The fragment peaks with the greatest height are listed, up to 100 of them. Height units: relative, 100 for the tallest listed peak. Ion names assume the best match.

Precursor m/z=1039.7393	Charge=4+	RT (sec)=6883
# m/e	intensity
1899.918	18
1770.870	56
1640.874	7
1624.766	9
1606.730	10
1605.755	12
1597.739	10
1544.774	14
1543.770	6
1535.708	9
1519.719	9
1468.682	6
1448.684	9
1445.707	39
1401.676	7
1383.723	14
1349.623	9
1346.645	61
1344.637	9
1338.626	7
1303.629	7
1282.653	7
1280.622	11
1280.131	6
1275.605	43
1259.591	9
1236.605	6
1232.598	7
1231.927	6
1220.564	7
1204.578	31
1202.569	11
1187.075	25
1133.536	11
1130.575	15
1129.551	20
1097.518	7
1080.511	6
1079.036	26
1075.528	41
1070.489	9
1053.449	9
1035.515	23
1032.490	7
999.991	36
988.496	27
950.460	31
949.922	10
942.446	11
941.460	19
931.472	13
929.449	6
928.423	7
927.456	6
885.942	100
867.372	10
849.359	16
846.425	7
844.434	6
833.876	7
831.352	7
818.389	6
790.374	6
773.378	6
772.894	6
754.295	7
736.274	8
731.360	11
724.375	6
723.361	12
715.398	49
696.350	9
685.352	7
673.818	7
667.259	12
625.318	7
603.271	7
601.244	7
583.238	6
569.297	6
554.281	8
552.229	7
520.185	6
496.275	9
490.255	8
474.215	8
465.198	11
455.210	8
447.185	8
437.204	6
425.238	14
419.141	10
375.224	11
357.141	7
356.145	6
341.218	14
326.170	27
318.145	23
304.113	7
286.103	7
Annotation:
| m/z | ion |
|---|---|
| 286.103 | int(SES-H2O) |
| 304.113 | int(SES) |
| 318.145 | b3-H2O |
| 326.170 | int(VEP) |
| 341.218 | int(VVAA) |
| 356.145 | int(EPE) |
| 375.224 | y3 |
| 419.141 | int(SESD) |
| 425.238 | int(PEVV) |
| 437.204 | a4 |
| 447.185 | b4-H2O |
| 455.210 | int(VEPE) |
| 465.198 | b4 |
| 490.255 | y4 |
| 496.275 | int(PEVVA) |
| 552.229 | b5 |
| 569.297 | int(PKDVE) |
| 667.259 | b6 |
| 673.818 | y13++ |
| 715.398 | y6 |
| 723.361 | y14++ |
| 736.274 | b7-H2O |
| 754.295 | b7 |
| 772.894 | y15++ |
| 833.876 | b16-H2O++ |
| 844.434 | y7 |
| 849.359 | b8-H2O |
| 867.372 | b8 |
| 885.942 | y17++ |
| 931.472 | y8 |
| 941.460 | y18-H2O++ |
| 949.922 | b18++ |
| 950.460 | y18++ |
| 988.496 | y9 |
| 999.991 | y19++ |
| 1035.515 | y20++ |
| 1053.449 | b10 |
| 1070.489 | b21-H2O++ |
| 1075.528 | y10 |
| 1079.036 | y21++ |
| 1129.551 | y22++ |
| 1187.075 | y23++ |
| 1204.578 | y11 |
| 1236.605 | y24++ |
| 1275.605 | y12 |
| 1280.131 | y25++ |
| 1280.622 | y25++ iso1 |
| 1344.637 | y26++ |
| 1346.645 | y13 |
| 1445.707 | y14 |
| 1468.682 | b14 |
| 1543.770 | y30-NH3++ |
| 1544.774 | y15 |
| 1597.739 | b15 |
| 1770.870 | y17 |
| 1899.918 | y18 |
Putative peptide: FTSESDSIADSSKLESVDTSAVEPEVVAAESGSEPKDVEK
Posterior probability: 0.99
Also possible: none
Modifications: none
Molecular formula: C174H279N43O74
Theoretical neutral mass: 4154.9390 Da
Error: -2.6 ppm
Share of listed intensity explained: 75%
Cleavages seen: 28 of 39

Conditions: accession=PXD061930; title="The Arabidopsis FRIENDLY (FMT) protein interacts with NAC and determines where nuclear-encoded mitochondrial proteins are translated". Species: Arabidopsis thaliana. Seedlings grown 8 days in liquid medium, labelled 6 h with 100 µM biotin (optionally 1 h cycloheximide pre-treatment); streptavidin purification of biotinylated proteins, on-bead trypsin digestion; EASY-nLC 1000 with Q Exactive Plus. Conditions of this sample: material: seedlings; time: 8 days growth, 6 h biotin labelling; medium: liquid medium; extract: streptavidin-purified biotinylated proteins, on-bead trypsin digest. enzyme=trypsin. Spectra were acquired on Q Exactive Plus.